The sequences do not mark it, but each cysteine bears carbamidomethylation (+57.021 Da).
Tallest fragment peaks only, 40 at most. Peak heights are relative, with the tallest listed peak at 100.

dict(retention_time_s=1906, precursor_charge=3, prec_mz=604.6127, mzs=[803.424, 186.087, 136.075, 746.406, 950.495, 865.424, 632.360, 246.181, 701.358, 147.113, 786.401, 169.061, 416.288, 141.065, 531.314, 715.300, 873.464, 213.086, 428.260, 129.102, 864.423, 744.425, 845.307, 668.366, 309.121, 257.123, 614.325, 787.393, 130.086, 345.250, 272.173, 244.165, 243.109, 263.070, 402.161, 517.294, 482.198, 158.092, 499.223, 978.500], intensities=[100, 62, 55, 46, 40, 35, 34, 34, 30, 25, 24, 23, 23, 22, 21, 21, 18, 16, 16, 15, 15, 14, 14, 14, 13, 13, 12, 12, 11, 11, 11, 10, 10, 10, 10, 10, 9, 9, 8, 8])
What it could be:
  ANANQTDM[+15.9949]FGNTDAVVK: near certain
Molecular formula: C74H118N22O29S
Theoretical neutral mass: 1810.8156 Da
Intensity explained: 65%
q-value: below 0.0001
Source protein: Coatomer subunit alpha (SMACR_03535, A0A8S8ZZB5)
Measured neutral mass: 1810.816 Da
Order not fixed by the main ion series: A1-N2, N4-Q5, T6-D7
Fragment ions:
y(1): 147.113
y(2): 246.181
y(3): 345.250
y(4): 416.288
y(5): 531.314
y(6): 632.360
y(7): 746.406
y(8): 803.424
y(9): 950.495
b(2): 186.087
b(3): 257.123
b(5): 499.223
b(7): 715.300
y(1)-18: 129.102
y(1)-17: 130.086
y(8)-17: 786.401
b(2)-17: 169.061
b(5)-17: 482.198
b(8)-17: 845.307
a(2): 158.092
internal-NQ: 243.109
internal-DM[+15.9949]: 263.070
internal-NTDA: 402.161

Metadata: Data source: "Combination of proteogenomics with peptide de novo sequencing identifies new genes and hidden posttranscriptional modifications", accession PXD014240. Species of origin: Sordaria macrospora. Conditions of this sample: strain: R19027 (wild type); genotype: wild type; genome: PRJNA391581; material: mycelium; time: 7 days; medium: BMM liquid medium; method: trypsin digestion, pH 8. Cleaved with trypsin.